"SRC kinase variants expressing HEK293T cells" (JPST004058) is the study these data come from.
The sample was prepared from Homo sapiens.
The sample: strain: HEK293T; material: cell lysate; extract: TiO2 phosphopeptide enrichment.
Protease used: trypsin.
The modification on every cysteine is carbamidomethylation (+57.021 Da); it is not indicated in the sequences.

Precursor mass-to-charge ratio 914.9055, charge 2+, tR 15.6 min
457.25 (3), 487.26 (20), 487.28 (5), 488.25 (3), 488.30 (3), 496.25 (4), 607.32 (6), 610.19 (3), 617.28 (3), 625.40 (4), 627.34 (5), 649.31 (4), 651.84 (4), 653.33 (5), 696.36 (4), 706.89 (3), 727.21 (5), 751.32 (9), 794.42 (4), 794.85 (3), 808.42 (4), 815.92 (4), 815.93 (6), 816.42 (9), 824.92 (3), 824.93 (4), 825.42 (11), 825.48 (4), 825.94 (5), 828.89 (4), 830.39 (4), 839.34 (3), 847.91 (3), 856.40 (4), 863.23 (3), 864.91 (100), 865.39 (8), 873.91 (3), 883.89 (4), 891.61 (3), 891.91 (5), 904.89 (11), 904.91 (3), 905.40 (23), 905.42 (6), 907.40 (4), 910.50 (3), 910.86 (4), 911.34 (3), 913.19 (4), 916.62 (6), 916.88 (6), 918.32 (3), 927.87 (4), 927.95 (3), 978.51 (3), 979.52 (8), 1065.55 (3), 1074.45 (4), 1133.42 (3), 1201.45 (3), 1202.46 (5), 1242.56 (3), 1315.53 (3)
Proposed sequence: TLNQLGT[Phospho]PQDS[Phospho]PELR
Confidence: 55%
Close rivals: -
Ions assigned:
b4	457.25
b6	627.34
b8	905.42
y9	1202.46